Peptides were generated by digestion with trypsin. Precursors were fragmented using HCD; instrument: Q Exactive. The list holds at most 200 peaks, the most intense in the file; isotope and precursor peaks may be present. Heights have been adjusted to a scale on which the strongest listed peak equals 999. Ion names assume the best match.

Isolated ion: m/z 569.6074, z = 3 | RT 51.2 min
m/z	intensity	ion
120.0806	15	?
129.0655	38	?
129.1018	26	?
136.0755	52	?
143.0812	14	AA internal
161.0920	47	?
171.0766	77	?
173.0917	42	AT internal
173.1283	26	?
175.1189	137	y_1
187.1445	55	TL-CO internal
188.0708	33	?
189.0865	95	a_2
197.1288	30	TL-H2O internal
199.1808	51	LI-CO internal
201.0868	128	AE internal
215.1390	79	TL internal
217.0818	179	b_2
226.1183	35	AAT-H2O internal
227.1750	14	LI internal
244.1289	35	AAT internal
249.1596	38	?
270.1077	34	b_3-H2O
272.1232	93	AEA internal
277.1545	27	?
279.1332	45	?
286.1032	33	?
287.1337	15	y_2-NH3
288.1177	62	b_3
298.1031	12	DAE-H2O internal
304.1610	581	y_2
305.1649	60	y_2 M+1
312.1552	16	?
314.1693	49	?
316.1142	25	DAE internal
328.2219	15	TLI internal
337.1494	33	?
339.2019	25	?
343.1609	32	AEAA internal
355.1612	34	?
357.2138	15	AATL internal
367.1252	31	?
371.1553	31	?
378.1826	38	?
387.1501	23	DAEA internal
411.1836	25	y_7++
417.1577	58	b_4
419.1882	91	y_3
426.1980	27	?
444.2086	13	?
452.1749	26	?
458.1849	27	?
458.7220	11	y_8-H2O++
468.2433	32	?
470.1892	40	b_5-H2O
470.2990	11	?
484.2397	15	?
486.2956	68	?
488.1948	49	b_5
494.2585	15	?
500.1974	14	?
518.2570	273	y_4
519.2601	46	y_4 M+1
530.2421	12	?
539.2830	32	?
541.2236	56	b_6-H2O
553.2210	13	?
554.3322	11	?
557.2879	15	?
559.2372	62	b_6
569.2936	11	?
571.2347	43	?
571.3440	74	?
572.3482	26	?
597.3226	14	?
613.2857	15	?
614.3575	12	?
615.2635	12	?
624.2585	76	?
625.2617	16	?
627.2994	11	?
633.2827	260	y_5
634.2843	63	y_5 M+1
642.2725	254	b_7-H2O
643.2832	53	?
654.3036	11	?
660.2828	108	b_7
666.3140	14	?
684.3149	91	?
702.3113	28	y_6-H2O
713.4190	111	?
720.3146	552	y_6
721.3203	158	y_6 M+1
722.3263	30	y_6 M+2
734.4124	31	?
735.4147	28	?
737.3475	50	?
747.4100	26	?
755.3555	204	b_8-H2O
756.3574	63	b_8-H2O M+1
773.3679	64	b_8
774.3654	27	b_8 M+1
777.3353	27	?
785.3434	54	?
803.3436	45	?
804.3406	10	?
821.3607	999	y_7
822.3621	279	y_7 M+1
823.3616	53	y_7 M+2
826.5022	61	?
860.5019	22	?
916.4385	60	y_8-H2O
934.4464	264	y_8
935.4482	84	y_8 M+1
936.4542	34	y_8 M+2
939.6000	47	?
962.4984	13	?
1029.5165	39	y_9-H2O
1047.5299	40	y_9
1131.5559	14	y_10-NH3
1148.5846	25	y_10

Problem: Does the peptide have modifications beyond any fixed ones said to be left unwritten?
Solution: None to report.

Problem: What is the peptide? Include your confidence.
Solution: TDAEAATLITSDVDER
How sure: 0.99

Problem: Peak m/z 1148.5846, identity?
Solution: Identity of m/z 1148.5846: y_10 - the last 10 residues (TLITSDVDER), charge 1+.

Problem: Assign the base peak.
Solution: m/z 821.3607 = y_7; the last 7 residues (TSDVDER), charge 1+.